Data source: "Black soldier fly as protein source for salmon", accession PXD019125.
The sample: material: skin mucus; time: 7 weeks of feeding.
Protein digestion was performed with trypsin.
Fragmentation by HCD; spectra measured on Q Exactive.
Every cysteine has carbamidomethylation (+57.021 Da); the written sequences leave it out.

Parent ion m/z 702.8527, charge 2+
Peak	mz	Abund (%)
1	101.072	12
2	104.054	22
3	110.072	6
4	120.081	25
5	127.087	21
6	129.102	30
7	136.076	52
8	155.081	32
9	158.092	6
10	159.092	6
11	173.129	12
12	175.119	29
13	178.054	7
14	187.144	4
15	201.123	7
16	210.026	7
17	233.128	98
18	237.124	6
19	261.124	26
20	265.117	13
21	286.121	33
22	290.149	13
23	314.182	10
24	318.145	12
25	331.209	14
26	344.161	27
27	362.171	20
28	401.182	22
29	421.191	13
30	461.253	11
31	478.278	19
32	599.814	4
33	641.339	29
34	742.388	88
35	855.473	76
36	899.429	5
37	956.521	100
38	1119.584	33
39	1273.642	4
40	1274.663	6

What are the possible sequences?
MGPYTITYFGVR [0.99]

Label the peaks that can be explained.
175.119 -> y1+; 331.209 -> y3+; 478.278 -> y4+; 641.339 -> y5+; 742.388 -> y6+; 855.473 -> y7+; 956.521 -> y8+; 1119.584 -> y9+; 286.121 -> b3+; 158.092 -> y1-NH3+; 314.182 -> y3-NH3+; 461.253 -> y4-NH3+; 599.814 -> y10-H2O++; 127.087 -> internal GP-CO; 155.081 -> internal GP; 233.128 -> internal PY-CO; 237.124 -> internal YT-CO; 261.124 -> internal PY; 265.117 -> internal YT; 318.145 -> internal GPY; 344.161 -> internal PYT-H2O; 362.171 -> internal PYT; 104.054 -> M immonium; 120.081 -> F immonium; 136.076 -> Y immonium

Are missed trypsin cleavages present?
No.

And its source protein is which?
Glutathione S-transferase (GSTP1, B5XGZ2), residues 1 to 12.

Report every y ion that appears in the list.
y1, y3, y4, y5, y6, y7, y8 and y9.